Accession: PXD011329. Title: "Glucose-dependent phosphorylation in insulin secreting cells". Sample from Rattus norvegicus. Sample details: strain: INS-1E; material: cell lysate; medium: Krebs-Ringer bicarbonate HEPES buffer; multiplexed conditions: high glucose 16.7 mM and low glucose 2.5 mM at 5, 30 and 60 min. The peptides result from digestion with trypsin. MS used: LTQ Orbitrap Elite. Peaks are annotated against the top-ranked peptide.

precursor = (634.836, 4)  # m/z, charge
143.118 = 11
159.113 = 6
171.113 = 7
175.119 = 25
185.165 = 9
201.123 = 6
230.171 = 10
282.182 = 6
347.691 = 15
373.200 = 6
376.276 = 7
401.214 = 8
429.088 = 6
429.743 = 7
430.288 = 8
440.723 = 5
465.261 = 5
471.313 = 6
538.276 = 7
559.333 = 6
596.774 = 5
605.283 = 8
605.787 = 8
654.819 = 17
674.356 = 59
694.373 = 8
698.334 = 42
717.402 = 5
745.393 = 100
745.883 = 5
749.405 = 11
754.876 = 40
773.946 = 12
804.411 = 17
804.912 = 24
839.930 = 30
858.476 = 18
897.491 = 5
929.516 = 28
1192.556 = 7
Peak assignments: 175.119: y1, 401.214: y3, 538.276: y4, 694.373: y5, 347.691: y5 2+, 440.723: y7 2+, 605.283: y10 2+, 654.819: y11 2+, 698.334: y12 2+, 754.876: y13 2+, 804.411: y14 2+, 839.930: y15 2+, 430.288: b2, 559.333: b3, 674.356: b4, 745.393: b5, 858.476: b6, 929.516: b7, 596.774: y10-NH3 2+, 717.402: a5, 143.118: internal-AV-CO, 171.113: internal-AV, 201.123: internal-LS, 230.171: cleaved tag, 605.787: y10 2+ 13C, 804.912: y14 2+ 13C
ID: (tmt)-TVEDAIAVLSVAEEADRHPER [99%]
Mods: a TMT 6/10/11-plex tag on the N-terminus; Molecular formula: C105[13C]4H179N30[15N]O38; Calculated mass: 2535.3132 Da; Intensity explained: 84%; Bond coverage: 15 of 20; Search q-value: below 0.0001; Organism: Rattus norvegicus; Neutral mass: 2535.315 Da; Order taken from the database: T1-V2, A12-E14, A15-D16, P19-E20